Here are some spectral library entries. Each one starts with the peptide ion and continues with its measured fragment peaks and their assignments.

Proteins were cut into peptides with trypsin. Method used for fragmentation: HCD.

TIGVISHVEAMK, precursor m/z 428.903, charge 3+
98.984	28	?
101.071	191	?
104.053	53	immonium M
110.071	231	immonium H
120.081	28	?
129.102	364	y1-H2O
130.086	115	y1-NH3
142.122	96	?
143.117	73	?
147.112	129	y1
157.097	82	int(GV)
157.133	47	?
169.133	33	?
173.128	24	int(IS-CO)
175.118	74	?
185.128	40	?
187.144	999	a2
196.144	56	?
197.128	44	b2-H2O
201.123	27	int(IS)
209.103	34	?
214.154	32	?
215.138	66	b2
224.139	26	?
225.098	110	int(SH)
237.135	30	int(HV)
255.144	58	?
262.129	37	?
270.180	25	int(IGV)
272.172	30	?
278.152	45	y2
280.140	48	?
300.155	32	int(VEA)
324.164	44	int(SHV)
338.180	39	int(ISH)
349.190	40	y3
357.682	67	y6++
385.256	44	?
398.191	31	?
401.199	81	y7++
446.718	42	?
453.208	46	int(SHVE)
457.742	29	y8++
460.220	25	y4-H2O
472.288	38	?
478.232	72	y4
524.245	76	?
551.257	37	?
566.293	24	?
571.356	28	?
577.299	73	y5
593.335	25	?
637.337	41	?
672.402	100	?
698.320	24	?
714.359	53	y6
722.381	25	?
725.426	26	?
743.438	244	?
793.418	33	?
795.375	52	?
801.388	127	y7
892.426	101	?
914.473	51	y8
Estimated probability: 99%